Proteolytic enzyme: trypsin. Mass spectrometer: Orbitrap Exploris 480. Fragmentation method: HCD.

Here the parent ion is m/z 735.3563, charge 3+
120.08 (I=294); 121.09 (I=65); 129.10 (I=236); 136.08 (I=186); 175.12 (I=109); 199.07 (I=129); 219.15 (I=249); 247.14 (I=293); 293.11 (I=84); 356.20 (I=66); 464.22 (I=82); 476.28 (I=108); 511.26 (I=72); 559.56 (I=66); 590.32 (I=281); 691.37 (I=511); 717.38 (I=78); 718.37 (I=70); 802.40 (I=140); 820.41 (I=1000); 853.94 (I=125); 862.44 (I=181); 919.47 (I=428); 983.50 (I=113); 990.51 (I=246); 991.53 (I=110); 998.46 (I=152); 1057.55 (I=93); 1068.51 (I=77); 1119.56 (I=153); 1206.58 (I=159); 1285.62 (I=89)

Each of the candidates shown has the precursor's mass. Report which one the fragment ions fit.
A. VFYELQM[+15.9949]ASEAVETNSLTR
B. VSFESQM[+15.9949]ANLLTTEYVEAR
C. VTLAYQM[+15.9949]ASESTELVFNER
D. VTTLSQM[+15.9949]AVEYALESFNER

VFYELQM[+15.9949]ASEAVETNSLTR (A).

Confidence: 0.99
Interpreted peaks: imm F 120.08, imm Y 136.08, y1 175.12, a2 219.15, b2 247.14, YE internal 293.11, y4 476.28, y5 590.32, y6 691.37, y7-H2O 802.40, y7 820.41, y8 919.47, y9 990.51, b8 998.46, y10 1119.56, y11 1206.58